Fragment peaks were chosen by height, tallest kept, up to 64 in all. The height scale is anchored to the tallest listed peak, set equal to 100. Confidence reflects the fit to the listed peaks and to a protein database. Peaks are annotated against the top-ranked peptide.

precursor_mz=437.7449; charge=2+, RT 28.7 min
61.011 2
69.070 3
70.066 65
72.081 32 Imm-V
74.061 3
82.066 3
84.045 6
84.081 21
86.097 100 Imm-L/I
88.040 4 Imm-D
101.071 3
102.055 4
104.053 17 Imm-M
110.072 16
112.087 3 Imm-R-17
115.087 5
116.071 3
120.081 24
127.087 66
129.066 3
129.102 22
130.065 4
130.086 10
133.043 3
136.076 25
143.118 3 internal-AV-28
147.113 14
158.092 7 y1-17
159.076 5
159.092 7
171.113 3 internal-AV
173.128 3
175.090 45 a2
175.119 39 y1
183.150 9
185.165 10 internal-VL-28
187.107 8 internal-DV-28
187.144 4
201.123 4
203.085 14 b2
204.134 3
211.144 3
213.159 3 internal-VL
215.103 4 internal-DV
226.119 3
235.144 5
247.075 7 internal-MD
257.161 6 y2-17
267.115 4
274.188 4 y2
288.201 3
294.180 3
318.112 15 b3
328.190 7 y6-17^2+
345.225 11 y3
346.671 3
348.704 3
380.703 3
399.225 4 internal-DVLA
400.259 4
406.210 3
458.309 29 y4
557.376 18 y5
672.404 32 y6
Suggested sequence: AMDVLAVR
Posterior probability: 99%
Modified residues: none
Elemental formula: C37H67N11O11S
Monoisotopic mass: 873.4742 Da
Precursor error: +1.2 ppm
Bonds covered: 6 of 7
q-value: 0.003
Source protein: Pyruvate dehydrogenase E1 component subunit alpha (M513_04600, A0A085NV20)
Taxon: Trichuris suis
Peptide ends: one end was not made by the enzyme
Order taken from the database: A1-M2

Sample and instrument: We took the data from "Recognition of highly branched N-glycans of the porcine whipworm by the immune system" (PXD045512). The sample derives from Trichuris suis. The protease used was trypsin. Tandem mass spectra were obtained on Q Exactive.